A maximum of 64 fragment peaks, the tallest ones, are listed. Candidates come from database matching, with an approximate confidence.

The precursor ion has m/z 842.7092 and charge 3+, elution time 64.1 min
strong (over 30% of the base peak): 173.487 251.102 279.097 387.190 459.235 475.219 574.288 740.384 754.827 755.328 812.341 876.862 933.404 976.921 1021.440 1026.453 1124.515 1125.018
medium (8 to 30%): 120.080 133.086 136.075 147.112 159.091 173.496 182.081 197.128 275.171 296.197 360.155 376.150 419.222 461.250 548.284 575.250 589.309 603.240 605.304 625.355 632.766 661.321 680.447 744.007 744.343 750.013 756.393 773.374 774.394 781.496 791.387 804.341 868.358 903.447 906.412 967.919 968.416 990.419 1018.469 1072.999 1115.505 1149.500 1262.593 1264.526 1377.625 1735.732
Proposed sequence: DYPVVSIEDPFDQDDW[+15.9949]GAWQK, probability 40% / DYPVVSIEDPFDQDDWGAW[+15.9949]QK, probability 15%
Neutral mass: 2525.106 Da
Identified fragments, taking the likeliest candidate:
| m/z | ion |
|---|---|
| 147.112 | y1 +K |
| 275.171 | y2 +Q |
| 461.250 | y3 +W |
| 589.309 | y5 +GA |
| 791.387 | y6 +W[+15.9949] |
| 906.412 | y7 +D |
| 1021.440 | y8 +D |
| 1149.500 | y9 +Q |
| 575.250 | y9++ |
| 1264.526 | y10 +D |
| 632.766 | y10++ |
| 754.827 | y12++ +PF |
| 812.341 | y13++ +D |
| 876.862 | y14++ +E |
| 933.404 | y15++ +I |
| 976.921 | y16++ +S |
| 1026.453 | y17++ +V |
| 1124.515 | y19++ +PV |
| 750.013 | y19+++ |
| 279.097 | b2 +DY |
| 376.150 | b3 +P |
| 475.219 | b4 +V |
| 574.288 | b5 +V |
| 661.321 | b6 +S |
| 903.447 | b8 +IE |
| 1018.469 | b9 +D |
| 1262.593 | b11 +PF |
| 1377.625 | b12 +D |
| 1735.732 | b15 +QDD |
| 967.919 | y16-H2O++ |
| 756.393 | b7-H2O |
| 251.102 | a2 |
| 197.128 | internal PV |
| 296.197 | internal PVV |
| 360.155 | internal DPF |
| 603.240 | internal PFDQD |
| 625.355 | internal PVVSIE |
| 120.080 | Imm-F |
| 136.075 | Imm-Y |
| 159.091 | Imm-W |
| 755.328 | y12++ iso1 |
| 968.416 | y16-H2O++ iso1 |
| 1125.018 | y19++ iso1 |

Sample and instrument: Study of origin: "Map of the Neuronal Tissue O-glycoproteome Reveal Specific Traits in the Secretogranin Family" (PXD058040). Taxon: Homo sapiens. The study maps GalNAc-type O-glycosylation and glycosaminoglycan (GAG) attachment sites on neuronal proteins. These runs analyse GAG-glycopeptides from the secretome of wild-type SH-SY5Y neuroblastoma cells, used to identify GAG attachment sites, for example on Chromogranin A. Sample details: strain: SH-SY5Y; material: conditioned culture medium (secretome); genotype: wild type; medium: serum-free RPMI. Proteins were cut into peptides with trypsin. The spectra come from Orbitrap Fusion, and fragmentation was by HCD.